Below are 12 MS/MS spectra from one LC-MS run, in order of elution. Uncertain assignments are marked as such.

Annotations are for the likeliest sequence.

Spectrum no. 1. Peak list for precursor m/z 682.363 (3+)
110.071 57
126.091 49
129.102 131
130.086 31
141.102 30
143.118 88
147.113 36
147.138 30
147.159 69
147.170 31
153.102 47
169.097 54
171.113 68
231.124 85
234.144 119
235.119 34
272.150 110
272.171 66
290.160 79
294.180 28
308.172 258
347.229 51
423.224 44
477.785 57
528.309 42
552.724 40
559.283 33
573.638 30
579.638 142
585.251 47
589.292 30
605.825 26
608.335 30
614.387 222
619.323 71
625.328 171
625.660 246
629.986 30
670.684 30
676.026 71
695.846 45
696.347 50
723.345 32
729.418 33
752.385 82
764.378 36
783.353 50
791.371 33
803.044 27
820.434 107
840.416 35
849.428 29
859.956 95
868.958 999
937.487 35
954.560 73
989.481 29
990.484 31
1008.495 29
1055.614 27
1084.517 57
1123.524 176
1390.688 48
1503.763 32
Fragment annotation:
147.113: y1 +K
234.144: y2 +S
347.229: y3 +I
614.387: y6 +PAV
729.418: y7 +D
954.560: y9 +PK
477.785: y9^2+
1055.614: y10 +T
528.309: y10^2+
820.434: y16^2+
868.958: y17^2+ +P
579.638: y17^3+
937.487: y18^2+ +H
625.328: y18^3+
308.172: b2 +K[Acetyl]H
764.378: b14^2+
849.428: b16^2+ +AV
129.102: y1-H2O
130.086: y1-NH3
605.825: y12-NH3^2+
859.956: y17-H2O^2+
290.160: b2-H2O
840.416: b16-H2O^2+
143.118: a1
676.026: parent-H2O^3+
141.102: PA-CO internal
169.097: PA internal
171.113: AV internal
235.119: HP internal
294.180: PPV internal
423.224: PPVE internal
585.251: PVESGD internal
110.071: Imm-H
126.091: Imm-K(ac)-NH3
625.660: y18^3+ M+1
Best match: K[Acetyl]HPPVESGDTPKDPAVISK as its M+1 isotope
ID confidence: moderate
Other possibilities: [Acetyl]-KHPPVESGDTPKDPAVISK as its M+1 isotope [very weak]
Source protein: DNA (cytosine-5)-methyltransferase 3A (DNMT3A, Q9Y6K1) | Location: 56-74 | Organism: Homo sapiens

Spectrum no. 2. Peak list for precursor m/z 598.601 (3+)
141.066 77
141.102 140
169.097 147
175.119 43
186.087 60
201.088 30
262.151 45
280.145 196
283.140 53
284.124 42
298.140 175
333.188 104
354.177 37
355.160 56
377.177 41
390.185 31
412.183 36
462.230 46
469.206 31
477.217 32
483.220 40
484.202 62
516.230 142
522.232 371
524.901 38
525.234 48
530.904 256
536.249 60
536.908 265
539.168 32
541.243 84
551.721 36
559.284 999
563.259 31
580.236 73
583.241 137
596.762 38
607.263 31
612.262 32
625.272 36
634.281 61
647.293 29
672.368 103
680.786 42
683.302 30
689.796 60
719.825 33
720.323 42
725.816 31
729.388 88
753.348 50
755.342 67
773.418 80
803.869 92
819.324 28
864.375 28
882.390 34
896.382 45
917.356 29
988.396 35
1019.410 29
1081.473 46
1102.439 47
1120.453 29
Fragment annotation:
175.119: y1 +R
262.151: y2 +S
333.188: y3 +A
462.230: y4 +E
559.284: y5 +P
280.145: y5^2+
672.368: y6 +L
773.418: y7 +T
563.259: y11^2+
536.908: y16^3+
186.087: b3 +GGA
283.140: b4 +P
354.177: b5 +A
483.220: b6 +E
522.232: b7-H2O
141.102: AP-CO internal
169.097: AP internal
201.088: AE internal
298.140: PAE internal
355.160: PAEG internal
484.202: PAEGE internal
Best match: GGAPAEGEGAAETLPEASR plus an aluminium ion in place of three protons (+23.958 Da), site not determined
ID confidence: strong
Source protein: DNA (cytosine-5)-methyltransferase 3A (DNMT3A, Q9Y6K1) | Location: 112-130 | Organism: Homo sapiens

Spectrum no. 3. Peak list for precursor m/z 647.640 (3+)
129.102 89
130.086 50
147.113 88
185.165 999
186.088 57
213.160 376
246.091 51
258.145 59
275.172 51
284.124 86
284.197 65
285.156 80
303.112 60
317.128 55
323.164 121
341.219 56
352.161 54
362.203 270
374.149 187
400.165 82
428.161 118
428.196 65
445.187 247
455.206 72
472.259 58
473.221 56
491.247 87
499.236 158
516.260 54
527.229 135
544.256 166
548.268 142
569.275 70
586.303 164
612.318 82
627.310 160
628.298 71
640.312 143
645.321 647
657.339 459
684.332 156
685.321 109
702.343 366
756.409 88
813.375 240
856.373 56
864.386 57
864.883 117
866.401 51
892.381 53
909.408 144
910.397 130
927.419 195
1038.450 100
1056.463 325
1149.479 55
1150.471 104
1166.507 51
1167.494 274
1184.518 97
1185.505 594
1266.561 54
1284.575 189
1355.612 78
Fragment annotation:
147.113: y1 +K
275.172: y2 +Q
362.203: y3 +S
491.247: y4 +E
548.268: y5 +G
645.321: y6 +P
323.164: y6^2+
702.343: y7 +G
813.375: y8 +Q[Ammonia-loss]
927.419: y9 +N
1056.463: y10 +E
1185.505: y11 +E
1284.575: y12 +V
1355.612: y13 +A
864.883: y17^2+
213.160: b2 +VI
284.197: b3 +A
341.219: b4 +G
472.259: b5 +M
586.303: b6 +N
657.339: b7 +A
756.409: b8 +V
129.102: y1-H2O
130.086: y1-NH3
258.145: y2-NH3
627.310: y6-H2O
628.298: y6-NH3
684.332: y7-H2O
685.321: y7-NH3
909.408: y9-H2O
910.397: y9-NH3
455.206: y9-H2O^2+
1038.450: y10-H2O
1167.494: y11-H2O
1266.561: y12-H2O
856.373: y17-NH3^2+
569.275: b6-NH3
640.312: b7-NH3
185.165: a2
186.088: NA internal
246.091: MN internal
284.124: PGE internal
285.156: NAV internal
303.112: GMN internal
317.128: MNA internal
374.149: AGMN internal
Best match: VIAGMNAVEENQ[Ammonia-loss]GPGESQK
ID confidence: weak
Other possibilities: VIAGMNAVEEN[Ammonia-loss]QGPGESQK [very weak]

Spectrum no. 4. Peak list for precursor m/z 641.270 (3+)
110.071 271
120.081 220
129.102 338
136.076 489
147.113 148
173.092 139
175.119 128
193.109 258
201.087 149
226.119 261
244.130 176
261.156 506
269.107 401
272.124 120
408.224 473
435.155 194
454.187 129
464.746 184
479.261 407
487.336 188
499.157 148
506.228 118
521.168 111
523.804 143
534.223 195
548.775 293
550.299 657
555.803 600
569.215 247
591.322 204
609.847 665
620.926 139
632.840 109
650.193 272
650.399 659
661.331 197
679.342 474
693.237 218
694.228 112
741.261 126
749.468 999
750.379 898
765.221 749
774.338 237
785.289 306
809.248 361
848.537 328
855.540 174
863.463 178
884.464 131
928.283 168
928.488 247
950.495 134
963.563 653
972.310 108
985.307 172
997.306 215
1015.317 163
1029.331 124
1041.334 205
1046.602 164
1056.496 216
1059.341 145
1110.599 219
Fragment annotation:
147.113: y1 +K
261.156: y2 +N
408.224: y3 +F
479.261: y4 +A
550.299: y5 +A
679.342: y6 +E
750.379: y7 +A
863.463: y8 +I
950.495: y9 +S
269.107: b2 +HM
454.187: b4 +NA
569.215: b5 +D
809.248: b7 +TD[Cation:Al]
972.310: b8 +Y
1059.341: b9 +S
129.102: y1-H2O
244.130: y2-NH3
661.331: y6-H2O
548.775: y10-NH3^2+
1041.334: b9-H2O
521.168: b9-H2O^2+
272.124: AEA internal
110.071: Imm-H
120.081: Imm-F
136.076: Imm-Y
Best match: HMNADTDYSIAEAAFNK with an aluminium ion in place of three protons (+23.958 Da); the site is not settled
ID confidence: strong
Source protein: Maltose/maltodextrin-binding periplasmic protein (malE, P0AEX9) | Location: 229-245 | Organism: Escherichia coli

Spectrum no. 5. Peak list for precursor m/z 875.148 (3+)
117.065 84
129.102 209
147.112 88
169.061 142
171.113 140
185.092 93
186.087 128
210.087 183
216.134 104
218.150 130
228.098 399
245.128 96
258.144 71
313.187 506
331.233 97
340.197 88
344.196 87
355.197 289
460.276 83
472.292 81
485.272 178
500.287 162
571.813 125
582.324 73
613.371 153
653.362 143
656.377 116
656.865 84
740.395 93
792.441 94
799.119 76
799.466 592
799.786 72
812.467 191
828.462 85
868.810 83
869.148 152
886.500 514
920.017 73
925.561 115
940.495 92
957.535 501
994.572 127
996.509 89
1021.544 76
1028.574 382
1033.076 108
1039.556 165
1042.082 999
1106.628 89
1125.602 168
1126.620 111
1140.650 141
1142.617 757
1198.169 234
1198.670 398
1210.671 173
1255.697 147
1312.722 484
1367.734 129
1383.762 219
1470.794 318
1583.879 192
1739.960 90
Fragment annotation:
147.112: y1 +K
218.150: y2 +A
331.233: y3 +L
460.276: y4 +E
799.466: y7 +PNK
886.500: y8 +S
957.535: y9 +A
1028.574: y10 +A
1142.617: y11 +N
571.813: y11^2+
1255.697: y12 +I
1312.722: y13 +G
656.865: y13^2+
1383.762: y14 +A
1470.794: y15 +S
1583.879: y16 +L
792.441: y16^2+
1739.960: y18 +GV
920.017: y19^2+ +V
1042.082: y21^2+ +PF
1198.169: y24^2+ +PSK
799.119: y24^3+
228.098: b2 +[Acetyl]-GQ
940.495: b9
1039.556: b10 +V
1367.734: b14
129.102: y1-H2O
1033.076: y21-H2O^2+
210.087: b2-H2O
1021.544: b10-H2O
868.810: parent-H2O^3+
171.113: GI internal
185.092: PS internal
186.087: NA internal
216.134: SK internal
245.128: PF internal
258.144: KE internal
313.187: PSK internal
340.197: PNK internal
344.196: PFV internal
472.292: KPFV internal
485.272: NKEL internal
500.287: PFVGV internal
582.324: PNKEL internal
613.371: PFVGVL internal
653.362: PNKELA internal
656.377: PSKPFV internal
869.148: parent-H2O^3+ M+1
1198.670: y24^2+ M+1
Best match: [Acetyl]-GQPSKPFVGVLSAGINAASPNKELAK as its M+1 isotope
ID confidence: moderate
Other possibilities: GQPSK[Acetyl]PFVGVLSAGINAASPNKELAK as its M+1 isotope [very weak]
Source protein: Maltose/maltodextrin-binding periplasmic protein (malE, P0AEX9) | Location: 278-303 | Organism: Escherichia coli

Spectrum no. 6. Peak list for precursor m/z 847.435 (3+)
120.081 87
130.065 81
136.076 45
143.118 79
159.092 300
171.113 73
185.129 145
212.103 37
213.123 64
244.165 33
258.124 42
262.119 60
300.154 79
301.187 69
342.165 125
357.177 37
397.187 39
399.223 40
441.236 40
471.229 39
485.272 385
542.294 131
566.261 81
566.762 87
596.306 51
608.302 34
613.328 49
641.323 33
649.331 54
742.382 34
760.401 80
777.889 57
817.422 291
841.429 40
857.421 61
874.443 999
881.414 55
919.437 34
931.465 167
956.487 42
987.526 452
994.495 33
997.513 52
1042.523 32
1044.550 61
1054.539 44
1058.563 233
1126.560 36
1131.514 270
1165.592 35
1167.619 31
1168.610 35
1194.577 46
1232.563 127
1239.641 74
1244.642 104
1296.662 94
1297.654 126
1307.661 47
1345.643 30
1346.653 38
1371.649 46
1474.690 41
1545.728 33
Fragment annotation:
244.165: y2 +PK
301.187: y3 +G
485.272: y5 +PS
613.328: y6 +Q
760.401: y7 +F
817.422: y8 +G
874.443: y9 +G
987.526: y10 +L
1058.563: y11 +A
1244.642: y12 +W
171.113: b2 +AV
300.154: b3 +E
399.223: b4 +V
641.323: b6 +QN
1054.539: b9 +K[Carbamidomethyl]PM
1167.619: b10 +I
1296.662: b11 +E
596.306: y6-NH3
742.382: y7-H2O
857.421: y9-NH3
143.118: a2
841.429: parent-H2O^3+
185.129: AL internal
258.124: WA internal
262.119: GGF internal
357.177: EVQ internal
471.229: PMIE internal
120.081: Imm-F
159.092: Imm-W
Best match: AVEVQNK[Carbamidomethyl]PMIEWALGGFQPSGPK
ID confidence: weak
Other possibilities: AVEVQNKPM[Carbamidomethyl]IEWALGGFQPSGPK [very weak]

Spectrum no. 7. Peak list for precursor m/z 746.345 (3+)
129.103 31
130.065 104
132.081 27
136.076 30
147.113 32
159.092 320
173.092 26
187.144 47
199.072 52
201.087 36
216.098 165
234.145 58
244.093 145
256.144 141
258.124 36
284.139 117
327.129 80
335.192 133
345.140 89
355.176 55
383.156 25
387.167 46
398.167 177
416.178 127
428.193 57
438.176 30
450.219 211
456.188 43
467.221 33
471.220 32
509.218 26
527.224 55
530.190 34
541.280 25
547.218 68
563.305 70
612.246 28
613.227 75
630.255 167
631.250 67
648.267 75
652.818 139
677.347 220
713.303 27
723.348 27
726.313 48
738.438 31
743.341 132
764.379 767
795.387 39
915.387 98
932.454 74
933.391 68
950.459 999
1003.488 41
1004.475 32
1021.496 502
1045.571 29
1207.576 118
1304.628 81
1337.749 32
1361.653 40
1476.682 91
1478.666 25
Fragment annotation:
147.113: y1 +K
234.145: y2 +S
335.192: y3 +T
450.219: y4 +D
563.305: y5 +I
677.347: y6 +N
764.379: y7 +S
950.459: y8 +W
1021.496: y9 +A
1207.576: y10 +W
1304.628: y11 +P
652.818: y11^2+
1361.653: y12 +G
933.391: b9
129.103: y1-H2O
932.454: y8-H2O
467.221: y8-NH3^2+
1003.488: y9-H2O
1004.475: y9-NH3
383.156: b4-H2O
530.190: b5-H2O
915.387: b9-H2O
201.087: a2
173.092: TA internal
256.144: PW-CO internal
258.124: WA internal
284.139: PW internal
355.176: PWA internal
Best match: [Acetyl]-GETAM[Oxidation]TINGPWAWSNIDTSK
ID confidence: moderate

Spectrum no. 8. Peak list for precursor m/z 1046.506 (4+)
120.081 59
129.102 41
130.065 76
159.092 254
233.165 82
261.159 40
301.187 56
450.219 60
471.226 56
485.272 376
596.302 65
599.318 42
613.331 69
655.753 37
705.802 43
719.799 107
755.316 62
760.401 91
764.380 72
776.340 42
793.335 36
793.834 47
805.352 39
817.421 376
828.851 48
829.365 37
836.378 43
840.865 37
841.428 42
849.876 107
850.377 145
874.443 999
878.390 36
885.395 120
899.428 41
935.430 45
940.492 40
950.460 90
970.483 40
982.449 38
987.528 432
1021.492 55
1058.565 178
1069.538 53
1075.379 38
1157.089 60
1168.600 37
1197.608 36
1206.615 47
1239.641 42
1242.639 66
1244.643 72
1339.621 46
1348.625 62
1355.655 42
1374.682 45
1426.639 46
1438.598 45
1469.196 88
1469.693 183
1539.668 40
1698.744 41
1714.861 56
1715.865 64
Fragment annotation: no ion series assigned
Best match: unidentified

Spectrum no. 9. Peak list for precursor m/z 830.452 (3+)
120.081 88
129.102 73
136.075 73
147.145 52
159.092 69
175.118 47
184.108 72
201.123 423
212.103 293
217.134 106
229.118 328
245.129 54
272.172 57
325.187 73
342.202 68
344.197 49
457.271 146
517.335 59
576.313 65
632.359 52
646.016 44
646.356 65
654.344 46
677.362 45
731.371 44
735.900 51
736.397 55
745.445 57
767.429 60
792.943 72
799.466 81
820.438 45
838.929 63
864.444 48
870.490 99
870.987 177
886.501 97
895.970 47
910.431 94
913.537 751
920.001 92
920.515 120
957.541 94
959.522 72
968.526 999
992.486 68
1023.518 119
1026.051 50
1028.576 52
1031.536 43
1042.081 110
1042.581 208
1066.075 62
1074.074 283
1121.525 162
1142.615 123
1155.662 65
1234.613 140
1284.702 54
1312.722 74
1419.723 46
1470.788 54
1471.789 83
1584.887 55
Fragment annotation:
517.335: y4
632.359: y5 +D
745.445: y6 +L
913.537: y8 +PA
457.271: y8^2+
1155.662: y10 +EI
1284.702: y11 +E
1470.788: y12 +W
735.900: y12^2+
920.001: y15^2+ +PK[Acetyl]T
968.526: y16^2+ +P
1074.074: y18^2+ +PN
229.118: b2 +DL
342.202: b3 +L
129.102: y1-H2O
959.522: y16-H2O^2+
201.123: a2
184.108: PN-CO internal
212.103: PN internal
325.187: LPN internal
576.313: PNPPK[Acetyl] internal
654.344: PALDKE internal
677.362: PNPPK[Acetyl]T internal
159.092: Imm-W
736.397: y12^2+ M+1
1471.789: y12 M+1
Best match: DLLPNPPK[Acetyl]TWEEIPALDKELK as its M+1 isotope
ID confidence: very strong
Molecular formula: C115H182N26O35 | Calculated monoisotopic mass: 2487.3261 Da | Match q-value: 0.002 | Source protein: Maltose/maltodextrin-binding periplasmic protein (malE, P0AEX9) | Location: 146-166 | Organism: Escherichia coli

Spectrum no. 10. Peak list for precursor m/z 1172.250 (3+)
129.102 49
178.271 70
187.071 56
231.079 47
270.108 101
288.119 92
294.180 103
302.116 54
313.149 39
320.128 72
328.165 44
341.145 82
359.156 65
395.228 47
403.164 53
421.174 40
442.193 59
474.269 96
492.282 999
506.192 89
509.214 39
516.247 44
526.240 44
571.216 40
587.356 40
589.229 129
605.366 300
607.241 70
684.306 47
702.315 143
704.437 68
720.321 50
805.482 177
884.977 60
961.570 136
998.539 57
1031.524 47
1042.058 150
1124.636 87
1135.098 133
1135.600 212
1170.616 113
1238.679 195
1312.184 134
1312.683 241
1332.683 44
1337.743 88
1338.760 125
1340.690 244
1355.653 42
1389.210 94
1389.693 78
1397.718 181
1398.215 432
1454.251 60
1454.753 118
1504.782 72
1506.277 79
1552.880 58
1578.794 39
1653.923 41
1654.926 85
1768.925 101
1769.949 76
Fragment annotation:
294.180: y2 +FK
395.228: y3 +T
492.282: y4 +P
605.366: y5 +L
704.437: y6 +V
805.482: y7 +T
961.570: y9 +GV
1124.636: y10 +Y
1238.679: y11 +N
1337.743: y12 +V
1552.880: y14 +SK
1653.923: y15 +T
884.977: y16^2+ +D
998.539: y18^2+ +NI
1042.058: y19^2+ +S
1135.098: y20^2+ +W
1170.616: y21^2+ +A
1312.184: y23^2+ +PW
1340.690: y24^2+ +G
1397.718: y25^2+ +N
1454.251: y26^2+ +I
1504.782: y27^2+ +T
187.071: b2 +GE
288.119: b3 +T
359.156: b4 +A
506.192: b5 +M[Oxidation]
607.241: b6 +T
720.321: b7 +I
129.102: y1-H2O
474.269: y4-H2O
587.356: y5-H2O
1389.210: y25-NH3^2+
270.108: b3-H2O
341.145: b4-H2O
442.193: b5-CH4SO
589.229: b6-H2O
702.315: b7-H2O
302.116: TAM[Oxidation]-H2O internal
320.128: TAM[Oxidation] internal
421.174: TAM[Oxidation]T internal
1135.600: y20^2+ M+1
1312.683: y23^2+ M+1
1398.215: y25^2+ M+1
1454.753: y26^2+ M+1
1654.926: y15 M+1
Best match: GETAM[Oxidation]TINGPWAWSNIDTSKVNYGVTVLPTFK as its M+1 isotope
ID confidence: strong
Molecular formula: C159H241N39O49S | Calculated monoisotopic mass: 3512.7286 Da | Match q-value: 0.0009 | Source protein: Maltose/maltodextrin-binding periplasmic protein (malE, P0AEX9) | Location: 246-277 | Organism: Escherichia coli

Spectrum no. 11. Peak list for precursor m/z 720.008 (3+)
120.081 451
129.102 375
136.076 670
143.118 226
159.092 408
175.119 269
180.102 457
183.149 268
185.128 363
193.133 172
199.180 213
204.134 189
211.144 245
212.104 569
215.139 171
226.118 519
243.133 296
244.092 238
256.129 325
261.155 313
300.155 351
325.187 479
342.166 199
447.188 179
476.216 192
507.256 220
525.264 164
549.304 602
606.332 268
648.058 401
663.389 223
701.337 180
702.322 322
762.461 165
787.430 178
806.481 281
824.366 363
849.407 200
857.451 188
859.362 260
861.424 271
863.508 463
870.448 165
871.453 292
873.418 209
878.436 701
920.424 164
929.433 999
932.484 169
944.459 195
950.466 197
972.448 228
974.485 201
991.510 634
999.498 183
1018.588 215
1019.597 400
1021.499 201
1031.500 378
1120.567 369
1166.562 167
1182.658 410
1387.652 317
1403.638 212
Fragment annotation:
175.119: y1 +R
873.418: y6
944.459: y7 +A
1031.500: y8 +S
1403.638: y11 +PQM[Oxidation]
702.322: y11^2+
300.155: b3 +GEI
120.081: Imm-F
136.076: Imm-Y
159.092: Imm-W
Best match: GEIMPNIPQM[Oxidation]SAFW[Dioxidation]YAVR
ID confidence: very weak
Other possibilities: GEIM[Oxidation]PNIPQMSAFW[Dioxidation]YAVR [very weak]

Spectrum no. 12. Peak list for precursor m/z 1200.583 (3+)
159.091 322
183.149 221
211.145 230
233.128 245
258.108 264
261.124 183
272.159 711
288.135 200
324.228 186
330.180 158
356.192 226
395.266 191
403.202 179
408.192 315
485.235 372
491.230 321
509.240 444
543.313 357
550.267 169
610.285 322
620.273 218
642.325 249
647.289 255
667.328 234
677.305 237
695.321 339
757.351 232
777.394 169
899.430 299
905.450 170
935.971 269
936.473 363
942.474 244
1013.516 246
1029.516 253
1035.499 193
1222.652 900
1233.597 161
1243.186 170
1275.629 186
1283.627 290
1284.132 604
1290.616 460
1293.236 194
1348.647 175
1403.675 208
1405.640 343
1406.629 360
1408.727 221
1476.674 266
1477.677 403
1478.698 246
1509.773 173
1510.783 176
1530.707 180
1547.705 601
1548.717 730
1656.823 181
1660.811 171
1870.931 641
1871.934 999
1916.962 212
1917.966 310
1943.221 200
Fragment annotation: no ion series assigned
Best match: unknown

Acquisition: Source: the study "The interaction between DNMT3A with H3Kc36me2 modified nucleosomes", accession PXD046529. This sample is of Homo sapiens origin. Conditions of this sample: material: recombinant DNMT3A1 (1-427) in complex with H3Kc36me2 nucleosomes; treatment: EDC/sulfo-NHS cross-linking; extract: gel bands above DNMT3A1 1-427, tryptic digest. Proteolysis: trypsin. Data were collected on Orbitrap Fusion Lumos.